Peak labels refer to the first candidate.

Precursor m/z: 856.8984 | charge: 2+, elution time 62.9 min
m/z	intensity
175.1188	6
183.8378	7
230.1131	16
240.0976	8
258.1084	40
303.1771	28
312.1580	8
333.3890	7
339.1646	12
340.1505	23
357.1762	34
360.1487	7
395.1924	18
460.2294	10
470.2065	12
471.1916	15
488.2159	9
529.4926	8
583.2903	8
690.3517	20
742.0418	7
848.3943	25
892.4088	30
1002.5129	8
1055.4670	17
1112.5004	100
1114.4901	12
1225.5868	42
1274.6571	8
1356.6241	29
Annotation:
y1 175.1188
y3 303.1771
y7 690.3517
y9 892.4088
y10 1055.4670
y11 1112.5004
y12 1225.5868
y13 1356.6241
b2 258.1084
b3 357.1762
b4 488.2159
b2-H2O 240.0976
b3-H2O 339.1646
b3-NH3 340.1505
b4-H2O 470.2065
b4-NH3 471.1916
b5-H2O 583.2903
a2 230.1131
prec-NH3 2+ 848.3943
Putative peptide: QEVMIGYSDSGKDAGR [99%]
Mods: none | Calculated mass: 1711.7835 Da | Cleavages seen: 9 of 15 | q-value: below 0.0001 | Order not fixed by the main ion series: Q1-E2, S8-D9, S10-D13, A14-G15

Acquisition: Sample: Arabidopsis thaliana. The study asks which proteins are near the Arabidopsis FRIENDLY (FMT) protein during translation, using TurboID proximity labelling. Seedlings expressing Turbo-FMT or the Turbo-YFP control were labelled with biotin, with or without prior cycloheximide to block translation. Biotinylated proteins were purified and identified by LC-MS/MS. Experimental condition: material: seedlings; time: 8 days growth, 6 h biotin labelling; medium: liquid medium; extract: streptavidin-purified biotinylated proteins, on-bead trypsin digest. Proteolytic enzyme: trypsin. These spectra were measured on Q Exactive Plus.